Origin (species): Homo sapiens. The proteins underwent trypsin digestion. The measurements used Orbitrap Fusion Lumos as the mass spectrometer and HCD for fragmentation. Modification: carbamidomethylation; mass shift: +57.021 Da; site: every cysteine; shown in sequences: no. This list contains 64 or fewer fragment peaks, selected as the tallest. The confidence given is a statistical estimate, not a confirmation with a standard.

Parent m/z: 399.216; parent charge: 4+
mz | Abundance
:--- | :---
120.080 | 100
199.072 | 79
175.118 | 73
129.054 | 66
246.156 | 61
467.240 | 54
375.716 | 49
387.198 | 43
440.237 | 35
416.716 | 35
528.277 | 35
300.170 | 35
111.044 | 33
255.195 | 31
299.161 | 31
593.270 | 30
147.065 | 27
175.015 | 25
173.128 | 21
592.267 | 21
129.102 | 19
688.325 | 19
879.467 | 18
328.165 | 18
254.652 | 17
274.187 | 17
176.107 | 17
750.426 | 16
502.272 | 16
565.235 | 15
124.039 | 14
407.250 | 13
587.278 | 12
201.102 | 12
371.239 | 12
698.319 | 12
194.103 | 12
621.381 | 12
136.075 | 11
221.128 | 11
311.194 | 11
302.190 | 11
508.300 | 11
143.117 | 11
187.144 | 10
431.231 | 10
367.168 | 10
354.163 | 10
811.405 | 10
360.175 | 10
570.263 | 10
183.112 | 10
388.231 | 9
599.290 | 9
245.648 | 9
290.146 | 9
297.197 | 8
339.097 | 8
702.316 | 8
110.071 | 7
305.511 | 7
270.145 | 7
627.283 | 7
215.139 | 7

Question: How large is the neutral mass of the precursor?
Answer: The calculation (m/z − 1.00728) × 4 returns 1592.835 Da.

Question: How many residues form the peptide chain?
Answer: Length: 13 residues.

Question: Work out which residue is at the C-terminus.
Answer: That is arginine (R).

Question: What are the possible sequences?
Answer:
  RLHTLEEVNNNVR (confident)

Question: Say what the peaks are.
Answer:
| m/z | ion |
|---|---|
| 175.118 | y1 |
| 274.187 | y2 |
| 388.231 | y3 |
| 502.272 | y4 |
| 407.250 | b3 |
| 508.300 | b4 |
| 254.652 | b4^2 |
| 621.381 | b5 |
| 311.194 | b5^2 |
| 750.426 | b6 |
| 375.716 | b6^2 |
| 879.467 | b7 |
| 440.237 | b7^2 |
| 599.290 | y5-17 |
| 245.648 | b4-18^2 |
| 302.190 | b5-18^2 |
| 431.231 | b7-18^2 |
| 110.071 | imm(H) |

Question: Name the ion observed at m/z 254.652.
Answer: m/z 254.652 is labelled b4^2, which refers to the first 4 residues (RLHT), charge 2+.